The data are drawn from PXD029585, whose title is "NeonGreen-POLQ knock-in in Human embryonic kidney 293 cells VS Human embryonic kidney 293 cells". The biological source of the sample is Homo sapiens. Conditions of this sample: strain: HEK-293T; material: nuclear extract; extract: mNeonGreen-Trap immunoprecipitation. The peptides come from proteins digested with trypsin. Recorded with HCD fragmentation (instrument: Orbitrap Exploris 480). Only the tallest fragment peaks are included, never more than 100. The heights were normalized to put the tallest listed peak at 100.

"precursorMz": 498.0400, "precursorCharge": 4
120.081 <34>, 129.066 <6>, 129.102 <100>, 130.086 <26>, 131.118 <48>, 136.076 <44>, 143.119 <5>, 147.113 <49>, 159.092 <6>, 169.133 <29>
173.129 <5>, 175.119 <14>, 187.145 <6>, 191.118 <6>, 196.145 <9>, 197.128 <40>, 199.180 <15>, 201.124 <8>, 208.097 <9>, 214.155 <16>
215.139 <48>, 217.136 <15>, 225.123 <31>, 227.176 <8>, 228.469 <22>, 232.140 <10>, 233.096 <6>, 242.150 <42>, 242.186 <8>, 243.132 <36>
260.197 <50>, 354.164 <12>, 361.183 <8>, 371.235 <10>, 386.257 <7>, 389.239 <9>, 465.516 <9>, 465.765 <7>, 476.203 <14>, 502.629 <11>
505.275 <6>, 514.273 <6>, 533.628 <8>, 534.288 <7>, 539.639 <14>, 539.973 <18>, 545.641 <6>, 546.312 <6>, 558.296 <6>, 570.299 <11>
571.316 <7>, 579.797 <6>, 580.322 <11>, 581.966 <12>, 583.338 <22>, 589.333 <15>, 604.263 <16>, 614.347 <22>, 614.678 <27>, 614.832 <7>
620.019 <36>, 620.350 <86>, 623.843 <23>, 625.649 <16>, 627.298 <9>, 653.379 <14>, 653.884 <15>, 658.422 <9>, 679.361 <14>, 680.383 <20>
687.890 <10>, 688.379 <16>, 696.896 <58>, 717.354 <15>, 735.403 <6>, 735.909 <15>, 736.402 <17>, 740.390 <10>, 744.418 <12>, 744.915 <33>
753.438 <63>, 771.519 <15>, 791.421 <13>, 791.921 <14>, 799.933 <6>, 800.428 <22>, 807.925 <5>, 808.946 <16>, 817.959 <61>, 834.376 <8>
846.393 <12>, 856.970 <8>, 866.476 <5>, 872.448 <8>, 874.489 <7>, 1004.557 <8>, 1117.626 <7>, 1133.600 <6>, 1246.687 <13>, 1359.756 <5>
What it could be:
#1 KLTEADAYLQILIEQLK (highly likely)
PTMs: none
Chemical formula: C91H153N21O28
Precursor error: +5.8 ppm
Bond coverage: 6 of 16
Protein's organism: Homo sapiens
Observed mass: 1988.131 Da
Matched peaks:
  147.113 y1
  260.197 y2
  874.489 y15(2+)
  242.186 b2
  1133.600 b10
  1246.687 b11
  623.843 b11(2+)
  1359.756 b12
  680.383 b12(2+)
  129.102 y1-H2O
  130.086 y1-NH3
  371.235 y3-NH3
  558.296 b10-H2O(2+)
  614.832 b11-H2O(2+)
  856.970 b15-NH3(2+)
  136.076 immonium Y